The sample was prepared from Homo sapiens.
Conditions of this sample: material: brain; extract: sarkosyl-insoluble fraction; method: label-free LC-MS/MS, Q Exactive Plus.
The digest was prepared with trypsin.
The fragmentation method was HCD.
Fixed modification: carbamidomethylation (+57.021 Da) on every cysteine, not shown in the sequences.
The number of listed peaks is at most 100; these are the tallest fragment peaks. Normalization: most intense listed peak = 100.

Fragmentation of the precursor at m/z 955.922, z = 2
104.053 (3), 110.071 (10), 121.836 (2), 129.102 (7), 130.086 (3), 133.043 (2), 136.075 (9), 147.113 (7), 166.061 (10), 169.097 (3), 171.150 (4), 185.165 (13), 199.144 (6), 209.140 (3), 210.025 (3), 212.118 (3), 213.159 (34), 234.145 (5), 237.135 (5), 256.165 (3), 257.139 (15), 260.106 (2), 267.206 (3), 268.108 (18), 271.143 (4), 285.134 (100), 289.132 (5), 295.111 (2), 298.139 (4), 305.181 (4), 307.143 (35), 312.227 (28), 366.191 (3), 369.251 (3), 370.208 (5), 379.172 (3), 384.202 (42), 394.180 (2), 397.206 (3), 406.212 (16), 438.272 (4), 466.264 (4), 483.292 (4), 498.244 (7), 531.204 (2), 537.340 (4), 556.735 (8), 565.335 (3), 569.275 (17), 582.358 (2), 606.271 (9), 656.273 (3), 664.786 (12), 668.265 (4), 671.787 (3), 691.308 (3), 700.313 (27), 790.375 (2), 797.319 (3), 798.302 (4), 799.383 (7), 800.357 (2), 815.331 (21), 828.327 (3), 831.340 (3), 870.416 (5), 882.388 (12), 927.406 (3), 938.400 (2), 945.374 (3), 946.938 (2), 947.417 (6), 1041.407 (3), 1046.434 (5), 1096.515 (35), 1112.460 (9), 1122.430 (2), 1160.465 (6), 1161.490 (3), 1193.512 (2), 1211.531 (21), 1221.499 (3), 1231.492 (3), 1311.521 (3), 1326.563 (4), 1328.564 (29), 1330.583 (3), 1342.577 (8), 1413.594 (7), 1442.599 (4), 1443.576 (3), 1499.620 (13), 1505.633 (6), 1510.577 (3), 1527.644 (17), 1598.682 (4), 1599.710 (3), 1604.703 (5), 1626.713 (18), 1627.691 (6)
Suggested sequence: FHVNSDDPEAVMYVCK, near certain, 99%
Modifications: only the fixed ones
Monoisotopic mass: 1909.8339 Da
Share of listed intensity explained: 60%
Cleavages seen: 13 of 15
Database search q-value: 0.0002
Neutral mass: 1909.829 Da
Cleavage: one end was not made by the enzyme
Residues whose order the peaks leave open: P8-E9
Interpreted peaks: 147.113 is y1+, 307.143 is y2+, 406.212 is y3+, 569.275 is y4+, 799.383 is y6+, 870.416 is y7+, 1096.515 is y9+, 1326.563 is y11+, 1413.594 is y12+, 1527.644 is y13+, 1626.713 is y14+, 882.388 is y15++, 285.134 is b2+, 384.202 is b3+, 498.244 is b4+, 815.331 is b7+, 1112.460 is b10+, 556.735 is b10++, 1211.531 is b11+, 606.271 is b11++, 1342.577 is b12+, 671.787 is b12++, 1505.633 is b13+, 1604.703 is b14+, 129.102 is y1-H2O+, 130.086 is y1-NH3+, 289.132 is y2-H2O+, 366.191 is b3-H2O+, 797.319 is b7-H2O+, 798.302 is b7-NH3+, 1193.512 is b11-H2O+, 257.139 is a2+, 947.417 is precursor-NH3++, 209.140 is int HV-CO, 237.135 is int HV, 260.106 is int VC, 295.111 is int MY, 298.139 is int PEA, 394.180 is int VMY, 397.206 is int PEAV, 691.308 is int PEAVMY, 104.053 is immonium M, 110.071 is immonium H, 133.043 is immonium C(cam), 136.075 is immonium Y